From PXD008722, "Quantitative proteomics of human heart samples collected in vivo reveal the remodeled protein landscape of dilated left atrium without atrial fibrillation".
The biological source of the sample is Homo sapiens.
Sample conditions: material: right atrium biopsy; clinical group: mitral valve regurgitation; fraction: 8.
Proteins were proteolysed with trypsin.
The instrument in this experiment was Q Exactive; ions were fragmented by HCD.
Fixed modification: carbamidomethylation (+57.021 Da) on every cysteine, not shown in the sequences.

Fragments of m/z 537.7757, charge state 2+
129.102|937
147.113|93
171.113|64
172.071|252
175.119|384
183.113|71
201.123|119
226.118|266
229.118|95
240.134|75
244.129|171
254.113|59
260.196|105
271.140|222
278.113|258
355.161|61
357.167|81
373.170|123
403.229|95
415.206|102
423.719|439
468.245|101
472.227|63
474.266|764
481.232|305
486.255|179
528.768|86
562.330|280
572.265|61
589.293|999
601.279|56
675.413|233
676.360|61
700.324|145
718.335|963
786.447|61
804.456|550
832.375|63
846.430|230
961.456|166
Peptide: LDKEN(deam)AIDR
Reliability: 50%
Competing matches: LDKEN(deam)ALDR (prob. 50%)
Annotation for the leading candidate:
589.293: y(5)
718.335: y(6)
474.266: y(4)
423.719: y(7) 2+
175.119: y(1)
481.232: y(8) 2+
846.430: y(7)
486.255: b(4)
244.129: internal DK
961.456: y(8)
700.324: y(6)-H2O
373.170: internal DKE
201.123: a(2)
415.206: y(7)-NH3 2+
468.245: b(4)-H2O
229.118: b(2)
403.229: y(3)
528.768: precursor-H2O 2+
472.227: y(8)-H2O 2+
572.265: y(5)-NH3
355.161: internal DKE-H2O
601.279: b(5)